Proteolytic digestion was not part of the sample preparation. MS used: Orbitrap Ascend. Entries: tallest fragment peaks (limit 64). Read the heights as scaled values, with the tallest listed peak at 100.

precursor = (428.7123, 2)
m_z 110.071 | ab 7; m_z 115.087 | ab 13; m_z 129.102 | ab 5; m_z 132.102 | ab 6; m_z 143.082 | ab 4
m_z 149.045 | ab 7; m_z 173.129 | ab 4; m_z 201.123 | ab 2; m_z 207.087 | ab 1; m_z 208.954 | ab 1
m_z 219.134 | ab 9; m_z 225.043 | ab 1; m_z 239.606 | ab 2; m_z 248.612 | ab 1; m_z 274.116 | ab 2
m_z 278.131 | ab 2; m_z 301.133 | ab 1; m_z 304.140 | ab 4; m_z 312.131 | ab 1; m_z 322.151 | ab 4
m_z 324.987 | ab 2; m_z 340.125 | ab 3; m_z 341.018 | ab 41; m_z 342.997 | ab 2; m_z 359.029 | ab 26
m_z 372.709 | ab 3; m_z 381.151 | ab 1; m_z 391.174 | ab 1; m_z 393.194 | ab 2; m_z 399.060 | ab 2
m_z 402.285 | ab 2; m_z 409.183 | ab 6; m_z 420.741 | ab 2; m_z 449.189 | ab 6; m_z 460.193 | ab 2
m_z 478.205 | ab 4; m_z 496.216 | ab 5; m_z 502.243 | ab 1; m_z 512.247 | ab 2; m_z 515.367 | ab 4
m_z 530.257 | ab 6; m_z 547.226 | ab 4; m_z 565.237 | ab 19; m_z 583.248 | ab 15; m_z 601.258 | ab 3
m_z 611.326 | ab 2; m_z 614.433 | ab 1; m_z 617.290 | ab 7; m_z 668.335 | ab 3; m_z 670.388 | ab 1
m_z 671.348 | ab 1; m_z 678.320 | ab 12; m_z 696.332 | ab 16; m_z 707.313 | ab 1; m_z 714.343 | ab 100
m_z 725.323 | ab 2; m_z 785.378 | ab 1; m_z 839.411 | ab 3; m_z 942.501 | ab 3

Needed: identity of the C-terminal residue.
L/I = leucine or isoleucine.

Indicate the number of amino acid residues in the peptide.
It contains 9 residues.

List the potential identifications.
AAPSHSSSL (99%)

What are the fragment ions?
[(110.071, "imm(H)"), (115.087, "a2"), (132.102, "y1"), (143.082, "b2"), (201.123, "y2-H2O"), (219.134, "y2"), (304.140, "PSH-H2O internal"), (312.131, "SHS internal"), (322.151, "PSH internal"), (393.194, "y4"), (409.183, "PSHS internal"), (496.216, "PSHSS internal"), (512.247, "y5-H2O"), (530.257, "y5"), (583.248, "PSHSSS internal"), (617.290, "y6"), (696.332, "y7-H2O"), (707.313, "b8-H2O"), (714.343, "y7"), (725.323, "b8"), (785.378, "y8")]
Looks chimeric with: KQQASQVLVRK (3+), giving y3 402.285, y4 515.367, y5 614.433, b6 671.348